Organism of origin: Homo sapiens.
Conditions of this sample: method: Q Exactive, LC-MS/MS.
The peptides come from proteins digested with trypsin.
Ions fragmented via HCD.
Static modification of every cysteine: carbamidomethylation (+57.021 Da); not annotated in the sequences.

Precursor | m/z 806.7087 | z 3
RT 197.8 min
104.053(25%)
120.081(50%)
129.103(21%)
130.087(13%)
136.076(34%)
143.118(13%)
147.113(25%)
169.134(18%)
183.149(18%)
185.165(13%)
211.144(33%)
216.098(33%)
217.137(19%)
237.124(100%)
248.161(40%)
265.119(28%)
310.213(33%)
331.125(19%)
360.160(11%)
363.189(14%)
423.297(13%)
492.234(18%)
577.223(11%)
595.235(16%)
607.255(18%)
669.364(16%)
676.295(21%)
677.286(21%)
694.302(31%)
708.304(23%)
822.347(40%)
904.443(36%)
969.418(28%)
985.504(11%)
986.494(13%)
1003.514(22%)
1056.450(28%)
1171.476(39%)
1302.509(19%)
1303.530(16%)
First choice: TYNTDVPLVLMN[+0.9840]SFNTDEDTK - firm
Calculated mass: 2417.0944 Da | Mass error: +4.1 ppm | Intensity explained: 92% | Taxon: Homo sapiens | Precursor neutral mass: 2417.104 Da | Residues whose order the peaks leave open: T1-Y2, N3-D5, P7-L8
Marked peaks: 104.05: imm M; 120.08: imm F; 129.10: y1-H2O; 130.09: y1-NH3; 136.08: imm Y; 147.11: y1; 183.15: internal-PL-CO; 211.14: internal-PL; 216.10: internal-NT; 237.12: a2; 248.16: y2; 265.12: b2; 310.21: internal-VPL; 331.13: internal-NTD; 360.16: internal-LMN[+0.9840]; 363.19: y3; 423.30: internal-PLVL; 492.23: y4; 577.22: b5-H2O; 595.24: b5; 607.26: y5; 669.36: internal-PLVLMN[+0.9840]; 676.30: b6-H2O; 677.29: b6-NH3; 694.30: b6; 708.30: y6; 822.35: y7; 904.44: b8; 969.42: y8; 985.50: b9-H2O; 986.49: b9-NH3; 1003.51: b9; 1056.45: y9; 1171.48: y10; 1302.51: y11